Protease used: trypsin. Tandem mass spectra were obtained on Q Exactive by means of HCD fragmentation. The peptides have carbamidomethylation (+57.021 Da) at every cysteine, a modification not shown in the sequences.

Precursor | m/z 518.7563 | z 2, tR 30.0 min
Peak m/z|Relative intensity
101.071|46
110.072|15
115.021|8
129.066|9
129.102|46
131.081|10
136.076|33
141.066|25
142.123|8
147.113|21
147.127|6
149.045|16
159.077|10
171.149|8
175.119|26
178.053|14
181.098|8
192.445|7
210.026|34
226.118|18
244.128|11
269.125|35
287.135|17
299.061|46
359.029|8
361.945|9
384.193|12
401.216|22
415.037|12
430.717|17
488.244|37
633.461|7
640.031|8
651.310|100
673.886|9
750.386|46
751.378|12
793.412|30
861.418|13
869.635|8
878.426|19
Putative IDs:
1. GTQVYSPER [almost certain]
Monoisotopic mass: 1035.4985 Da | Explained intensity: 55% | Backbone bonds with an ion: 6 of 8 | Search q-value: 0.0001 | Measured neutral mass: 1035.498 Da | Residues the ladder does not order: G1-T2, P7-E8
Identified fragments:
175.119	y1
401.216	y3
488.244	y4
651.310	y5
750.386	y6
878.426	y7
159.077	b2
287.135	b3
384.193	y3-NH3
861.418	y7-NH3
430.717	y7-H2O++
141.066	b2-H2O
269.125	b3-H2O
131.081	a2
101.071	imm Q
136.076	imm Y